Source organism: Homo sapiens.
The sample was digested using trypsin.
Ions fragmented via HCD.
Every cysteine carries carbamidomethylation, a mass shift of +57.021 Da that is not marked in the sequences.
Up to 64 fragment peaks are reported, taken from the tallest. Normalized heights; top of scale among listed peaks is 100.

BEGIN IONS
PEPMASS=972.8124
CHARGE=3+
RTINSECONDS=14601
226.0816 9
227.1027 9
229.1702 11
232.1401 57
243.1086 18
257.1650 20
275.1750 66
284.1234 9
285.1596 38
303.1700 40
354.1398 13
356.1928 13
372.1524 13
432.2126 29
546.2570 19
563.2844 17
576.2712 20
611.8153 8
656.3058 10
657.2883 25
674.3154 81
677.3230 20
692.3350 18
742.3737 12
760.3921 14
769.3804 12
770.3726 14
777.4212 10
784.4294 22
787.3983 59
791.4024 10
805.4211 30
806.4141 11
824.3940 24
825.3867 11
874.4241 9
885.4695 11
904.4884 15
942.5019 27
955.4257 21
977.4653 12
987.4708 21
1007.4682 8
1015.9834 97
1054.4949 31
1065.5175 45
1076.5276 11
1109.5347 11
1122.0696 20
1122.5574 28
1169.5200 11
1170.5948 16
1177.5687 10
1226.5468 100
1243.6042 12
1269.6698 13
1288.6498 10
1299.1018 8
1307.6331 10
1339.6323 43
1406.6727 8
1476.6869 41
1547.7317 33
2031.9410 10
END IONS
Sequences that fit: {"[Acetyl]-LFENQLVGPESIAHIGDVMFTGTADGR": "99%"}
Chemical formula: C128H198N34O42S; Theoretical neutral mass: 2915.4124 Da; Precursor mass error: +1.0 ppm; Intensity explained: 73%; Bonds covered: 19 of 26; Protein match: Adipocyte plasma membrane-associated protein (APMAP, Q9HDC9); Taxon: Homo sapiens; Order taken from the database: L1-F2, P9-E10, S11-I12, G22-D25, G26-R27
Marked peaks: int PE 227.10, y2 232.14, int NQ 243.11, a2 275.18, int GPE 284.12, b2-H2O 285.16, b2 303.17, int ENQ-H2O 354.14, int NQL 356.19, int ENQ 372.15, b3 432.21, b4 546.26, y6 576.27, b5-H2O 656.31, b5-NH3 657.29, b5 674.32, y7 677.32, b6-H2O 769.38, b6-NH3 770.37, b6 787.40, y8 824.39, y17++ 874.42, y9 955.43, y19++ 987.47, y20-NH3++ 1007.47, y20++ 1015.98, y10 1054.49, y21++ 1065.52, y22++ 1122.07, y11 1169.52, y23-NH3++ 1177.57, y12 1226.55, y25++ 1307.63, y13 1339.63, y14 1476.69, y15 1547.73